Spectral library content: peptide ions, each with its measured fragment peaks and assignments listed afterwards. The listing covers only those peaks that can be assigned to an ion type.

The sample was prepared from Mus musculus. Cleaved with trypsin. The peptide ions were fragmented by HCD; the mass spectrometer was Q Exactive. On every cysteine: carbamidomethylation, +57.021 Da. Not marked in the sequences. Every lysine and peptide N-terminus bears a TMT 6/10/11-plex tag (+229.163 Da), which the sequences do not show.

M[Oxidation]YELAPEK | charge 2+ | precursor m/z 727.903
- [136.076,39] = immonium Y
- [230.170,1000] = cleaved tag
- [359.249,22] = y1-NH3+
- [376.276,482] = y1+
- [377.206,54] = b1+
- [476.271,126] = b2-CH4SO+
- [505.319,57] = y2+
- [584.361,23] = y3-H2O+
- [602.371,831] = y3+
- [605.313,487] = b3-CH4SO+
- [669.311,45] = b3+
- [673.408,261] = y4+
- [695.902,832] = p-CH4SO++
- [718.397,341] = b4-CH4SO+
- [782.399,29] = b4+
- [786.492,102] = y5+
- [789.434,369] = b5-CH4SO+
- [853.434,24] = b5+
- [915.537,39] = y6+
- [1015.535,27] = b7-CH4SO+
- [1078.597,60] = y7+
Match confidence: 0.99

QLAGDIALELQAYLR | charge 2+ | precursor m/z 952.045
- [136.076,135] = immonium Y
- [158.093,54] = y1-NH3+
- [175.119,229] = y1+
- [230.170,1000] = cleaved tag
- [243.134,73] = LE internal
- [330.234,322] = a1+
- [358.229,679] = b1+
- [443.318,106] = a2+
- [471.313,293] = b2+
- [542.351,93] = b3+
- [599.371,44] = b4+
- [714.399,373] = b5+
- [763.448,80] = y6+
- [827.487,127] = b6+
- [898.519,168] = b7+
- [943.531,67] = p-NH3++
- [1005.568,45] = y8+
- [1011.604,48] = b8+
- [1140.646,65] = b9+
- [1189.696,130] = y10+
- [1190.696,132] = y10+ M+1
- [1361.736,56] = y12+
- [1362.739,72] = y12+ M+1
- [1432.782,69] = y13+
- [1433.782,99] = y13+ M+1
Match confidence: 0.99